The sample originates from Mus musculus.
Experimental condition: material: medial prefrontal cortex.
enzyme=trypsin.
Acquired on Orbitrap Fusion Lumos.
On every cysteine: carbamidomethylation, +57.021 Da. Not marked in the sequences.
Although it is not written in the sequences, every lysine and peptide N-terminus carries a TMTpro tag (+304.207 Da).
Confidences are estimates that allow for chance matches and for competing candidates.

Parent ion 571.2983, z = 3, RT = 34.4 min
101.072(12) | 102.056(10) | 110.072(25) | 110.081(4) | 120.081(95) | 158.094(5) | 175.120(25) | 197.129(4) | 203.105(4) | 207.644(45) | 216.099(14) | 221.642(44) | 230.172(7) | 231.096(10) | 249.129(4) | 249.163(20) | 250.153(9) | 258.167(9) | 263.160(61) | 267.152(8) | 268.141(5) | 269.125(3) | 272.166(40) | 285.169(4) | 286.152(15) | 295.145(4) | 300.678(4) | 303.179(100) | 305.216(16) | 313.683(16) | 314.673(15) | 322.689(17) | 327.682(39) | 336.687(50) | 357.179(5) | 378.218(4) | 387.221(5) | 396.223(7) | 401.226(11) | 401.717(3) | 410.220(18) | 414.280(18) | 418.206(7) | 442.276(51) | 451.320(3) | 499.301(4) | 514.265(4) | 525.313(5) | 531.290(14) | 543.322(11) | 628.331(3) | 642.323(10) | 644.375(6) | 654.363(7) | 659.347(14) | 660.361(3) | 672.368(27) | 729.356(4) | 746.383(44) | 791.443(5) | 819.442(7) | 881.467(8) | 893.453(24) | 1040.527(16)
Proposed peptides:
1. HTEFFSQLDQR (0.99)
Modified residues: only the fixed ones; Formula: C70[13C]7H115N19[15N]2O23; Calculated monoisotopic mass: 1710.8650 Da; Precursor error: +4.7 ppm; Intensity explained: 79%; Protein's organism: Mus musculus; Neutral mass: 1710.873 Da
What each peak is: y1 (175.120), y2 (303.179), y3 (418.206), y4 (531.290), y5 (659.347), y6 (746.383), y7 (893.453), y8 (1040.527), b1 (442.276), b1++ (221.642), b2 (543.322), b2++ (272.166), b3 (672.368), b3++ (336.687), b4 (819.442), b4++ (410.220), y1-NH3 (158.094), y2-H2O (285.169), y2-NH3 (286.152), y4-NH3 (514.265), y5-NH3 (642.323), y6-NH3 (729.356), b2-H2O (525.313), b2-H2O++ (263.160), b3-H2O++ (327.682), a1 (414.280), a3 (644.375), a4 (791.443), int. SQ (216.099), int. FF-CO (267.152), int. FF (295.145), int. QLD (357.179), imm(Q) (101.072), imm(E) (102.056), imm(H) (110.072), imm(F) (120.081), intact tag (305.216)